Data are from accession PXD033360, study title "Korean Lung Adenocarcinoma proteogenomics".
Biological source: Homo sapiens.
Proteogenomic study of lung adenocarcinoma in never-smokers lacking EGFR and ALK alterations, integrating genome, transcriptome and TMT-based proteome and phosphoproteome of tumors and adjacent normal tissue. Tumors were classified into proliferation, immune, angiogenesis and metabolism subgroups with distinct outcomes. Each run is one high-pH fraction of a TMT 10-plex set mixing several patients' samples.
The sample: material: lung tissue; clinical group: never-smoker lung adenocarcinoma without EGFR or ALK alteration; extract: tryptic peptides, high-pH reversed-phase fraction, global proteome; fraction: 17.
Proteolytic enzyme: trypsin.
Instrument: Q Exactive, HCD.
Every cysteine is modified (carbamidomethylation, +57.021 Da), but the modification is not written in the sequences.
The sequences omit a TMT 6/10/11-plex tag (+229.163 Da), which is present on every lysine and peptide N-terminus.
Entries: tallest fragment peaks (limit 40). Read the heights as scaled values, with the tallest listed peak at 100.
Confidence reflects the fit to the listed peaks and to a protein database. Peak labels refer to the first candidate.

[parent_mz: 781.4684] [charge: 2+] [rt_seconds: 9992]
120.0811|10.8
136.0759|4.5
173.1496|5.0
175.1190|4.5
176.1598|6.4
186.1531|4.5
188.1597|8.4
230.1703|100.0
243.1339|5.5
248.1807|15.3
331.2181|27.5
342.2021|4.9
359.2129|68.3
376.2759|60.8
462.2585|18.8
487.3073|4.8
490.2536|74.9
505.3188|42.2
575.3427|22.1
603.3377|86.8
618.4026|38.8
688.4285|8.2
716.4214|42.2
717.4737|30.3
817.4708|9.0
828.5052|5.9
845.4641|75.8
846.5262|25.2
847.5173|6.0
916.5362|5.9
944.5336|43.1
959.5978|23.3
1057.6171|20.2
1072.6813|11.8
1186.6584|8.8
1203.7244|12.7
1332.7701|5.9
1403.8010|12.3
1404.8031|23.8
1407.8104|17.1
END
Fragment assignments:
  376.2759 y1 +K
  505.3188 y2 +E
  618.4026 y3 +I
  717.4737 y4 +V
  959.5978 y6 +IE
  1072.6813 y7 +L
  1203.7244 y8 +M
  359.2129 b1 +E
  490.2536 b2 +M
  603.3377 b3 +L
  716.4214 b4 +I
  845.4641 b5 +E
  944.5336 b6 +V
  1057.6171 b7 +I
  1186.6584 b8 +E
  487.3073 y2-H2O
  828.5052 y5-H2O
  331.2181 a1
  462.2585 a2
  575.3427 a3
  688.4285 a4
  817.4708 a5
  916.5362 a6
  243.1339 IE internal
  342.2021 IEV internal
  230.1703 whole tag
Ranked matches:
  EMLIEVIEK (very strong)
Calculated mass: 1560.9203 Da
Precursor mass error: +1.3 ppm
Explained intensity: 85%
Bond coverage: 8 of 8
Protein match: AP-3 complex subunit beta-1 (AP3B1, O00203)
Precursor neutral mass: 1560.922 Da